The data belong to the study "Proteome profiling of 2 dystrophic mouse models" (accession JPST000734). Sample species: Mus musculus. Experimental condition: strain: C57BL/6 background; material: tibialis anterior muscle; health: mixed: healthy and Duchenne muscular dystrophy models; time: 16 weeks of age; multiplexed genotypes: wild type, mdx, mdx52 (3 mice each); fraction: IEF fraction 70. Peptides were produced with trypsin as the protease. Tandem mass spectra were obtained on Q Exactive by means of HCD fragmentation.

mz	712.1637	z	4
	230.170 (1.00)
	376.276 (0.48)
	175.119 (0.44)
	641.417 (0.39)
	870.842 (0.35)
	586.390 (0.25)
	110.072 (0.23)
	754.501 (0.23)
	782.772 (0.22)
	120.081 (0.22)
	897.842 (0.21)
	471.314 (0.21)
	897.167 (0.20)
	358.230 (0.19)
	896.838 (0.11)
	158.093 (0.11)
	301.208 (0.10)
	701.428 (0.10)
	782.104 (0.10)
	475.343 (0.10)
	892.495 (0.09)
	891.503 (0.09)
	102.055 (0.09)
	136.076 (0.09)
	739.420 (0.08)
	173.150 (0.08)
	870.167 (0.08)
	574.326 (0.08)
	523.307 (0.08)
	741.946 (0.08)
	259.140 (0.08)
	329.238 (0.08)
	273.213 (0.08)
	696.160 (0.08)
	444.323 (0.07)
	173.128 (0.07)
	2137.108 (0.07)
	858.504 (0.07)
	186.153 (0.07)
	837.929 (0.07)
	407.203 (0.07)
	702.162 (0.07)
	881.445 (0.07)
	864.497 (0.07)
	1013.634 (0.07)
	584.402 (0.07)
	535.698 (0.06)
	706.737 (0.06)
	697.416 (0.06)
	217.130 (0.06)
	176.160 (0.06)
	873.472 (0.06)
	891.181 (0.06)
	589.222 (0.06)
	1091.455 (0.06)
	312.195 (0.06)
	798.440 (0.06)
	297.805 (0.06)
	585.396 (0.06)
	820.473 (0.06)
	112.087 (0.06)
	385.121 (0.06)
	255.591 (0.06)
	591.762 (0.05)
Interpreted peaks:
| m/z | ion |
|---|---|
| 175.12 | y1 |
| 701.43 | y6 |
| 586.39 | y8 2+ |
| 574.33 | y12 3+ |
| 301.21 | b1 |
| 358.23 | b2 |
| 471.31 | b3 |
| 584.40 | b4 |
| 641.42 | b5 |
| 754.50 | b6 |
| 837.93 | b13 2+ |
| 739.42 | b16 3+ |
| 782.10 | b17 3+ |
| 891.18 | b20 3+ |
| 158.09 | y1-NH3 |
| 259.14 | y2-NH3 |
| 273.21 | a1 |
| 102.06 | imm(E) |
| 112.09 | imm(R-NH3) |
| 230.17 | cleaved tag |
Rank 1: [+229.1629]-AGLLGLLEEM[+31.9898]RDDK[+229.1629]LAQLITR
Match probability: 80%
Precursor neutral mass: 2844.626 Da